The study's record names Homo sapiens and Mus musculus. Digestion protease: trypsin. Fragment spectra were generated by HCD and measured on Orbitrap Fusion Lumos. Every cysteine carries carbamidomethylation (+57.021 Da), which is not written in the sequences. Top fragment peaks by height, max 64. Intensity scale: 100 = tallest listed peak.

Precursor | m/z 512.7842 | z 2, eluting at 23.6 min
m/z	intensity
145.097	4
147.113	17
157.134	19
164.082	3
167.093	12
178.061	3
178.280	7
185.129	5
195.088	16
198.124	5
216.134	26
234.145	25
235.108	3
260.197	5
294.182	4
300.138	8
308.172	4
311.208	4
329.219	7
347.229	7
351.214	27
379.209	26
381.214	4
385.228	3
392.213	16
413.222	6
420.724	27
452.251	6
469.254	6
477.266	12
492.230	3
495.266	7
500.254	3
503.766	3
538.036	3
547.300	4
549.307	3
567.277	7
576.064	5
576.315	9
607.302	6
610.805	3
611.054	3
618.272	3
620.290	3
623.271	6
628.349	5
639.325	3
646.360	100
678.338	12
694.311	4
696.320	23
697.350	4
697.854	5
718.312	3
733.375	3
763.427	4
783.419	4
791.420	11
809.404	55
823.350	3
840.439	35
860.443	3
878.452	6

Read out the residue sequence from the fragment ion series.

Charge 2+ and m/z 512.7842 put the neutral mass of the precursor at 1023.554 Da.

y series read C-terminus first; origin at water plus a proton (19.018):
y1 147.113: +128.095 = K
y2 234.145: +87.032 = S
y3 347.229: +113.084 = L/I
y5 549.307: +202.078 = perhaps A + M, or D + S, or T + T (order unknown)
y6 646.360: +97.053 = P
y7 783.419: +137.059 = H
y8 840.439: +57.020 = G
From: last y ion; to: whole peptide (MH+); difference: 184.12 = perhaps A + L/I (order unknown)

b series read N-terminus first; origin at a proton (1.007):
b2 185.129: +184.122 = perhaps A + L/I (order unknown)
b4 379.209: +194.080 = perhaps G + H (order unknown)
b6 547.300: +168.091 = perhaps A + P (order unknown)
b7 678.338: +131.038 = M
b8 791.420: +113.082 = L/I
b9 878.452: +87.032 = S
MH+ - H2O - last b ion: 128.10 = K

Joining the ladders at b 547.300 and y 549.307: 71.04 = A

Reading, N- to C-terminus: [gap 184.122]GHPAMLSK (unresolved stretches are given as masses). Read L as L or I.

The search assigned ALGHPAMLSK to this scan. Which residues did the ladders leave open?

The gap of 184.122 is AL, calculated 184.121.
Total: 1023.554 Da calculated, 1023.554 Da from the precursor.

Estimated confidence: 0.99
Peak assignments:
147.113,y1
157.134,a2
167.093,int(GH-CO)
185.129,b2
195.088,int(GH)
216.134,y2-H2O
234.145,y2
300.138,int(PAM)
308.172,int(LGH)
329.219,y3-H2O
347.229,y3
351.214,a4
379.209,b4
392.213,y7^2
413.222,int(PAML)
420.724,y8^2
477.266,y9^2
500.254,int(PAMLS)
547.300,b6
549.307,y5
628.349,y6-H2O
646.360,y6
678.338,b7
763.427,a8
783.419,y7
791.420,b8
840.439,y8
860.443,b9-H2O
878.452,b9